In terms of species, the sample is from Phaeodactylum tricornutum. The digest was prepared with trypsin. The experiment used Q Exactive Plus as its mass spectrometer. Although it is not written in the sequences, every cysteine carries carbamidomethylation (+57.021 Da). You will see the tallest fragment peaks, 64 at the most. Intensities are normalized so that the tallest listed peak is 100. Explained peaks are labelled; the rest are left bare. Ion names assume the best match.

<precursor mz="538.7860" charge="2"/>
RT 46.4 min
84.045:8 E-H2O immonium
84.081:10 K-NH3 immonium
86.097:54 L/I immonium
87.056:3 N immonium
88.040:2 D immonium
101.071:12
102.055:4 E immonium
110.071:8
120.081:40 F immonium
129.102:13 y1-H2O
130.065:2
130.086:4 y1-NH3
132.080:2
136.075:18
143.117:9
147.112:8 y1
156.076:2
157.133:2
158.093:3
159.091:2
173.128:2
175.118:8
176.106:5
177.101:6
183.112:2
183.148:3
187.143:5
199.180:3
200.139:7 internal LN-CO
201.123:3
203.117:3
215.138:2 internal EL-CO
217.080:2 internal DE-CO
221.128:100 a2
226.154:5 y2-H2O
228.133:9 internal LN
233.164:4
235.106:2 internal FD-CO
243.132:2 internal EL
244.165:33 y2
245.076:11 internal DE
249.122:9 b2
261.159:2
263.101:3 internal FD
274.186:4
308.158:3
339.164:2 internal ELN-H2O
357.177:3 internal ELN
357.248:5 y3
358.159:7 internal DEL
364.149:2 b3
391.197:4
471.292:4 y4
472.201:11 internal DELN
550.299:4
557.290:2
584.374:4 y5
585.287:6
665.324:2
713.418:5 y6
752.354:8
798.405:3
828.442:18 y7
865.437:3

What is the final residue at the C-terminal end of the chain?
Lysine, K.

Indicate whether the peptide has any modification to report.
No, there is none to report.

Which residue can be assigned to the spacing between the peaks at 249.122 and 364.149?
The step is 115.027; aspartate (D) has residue mass 115.027 and matches it.

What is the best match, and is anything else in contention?
TFDELNLPK
Match confidence: 0.99

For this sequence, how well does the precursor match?
Error in ppm: +2.3 (calculated m/z 538.7848).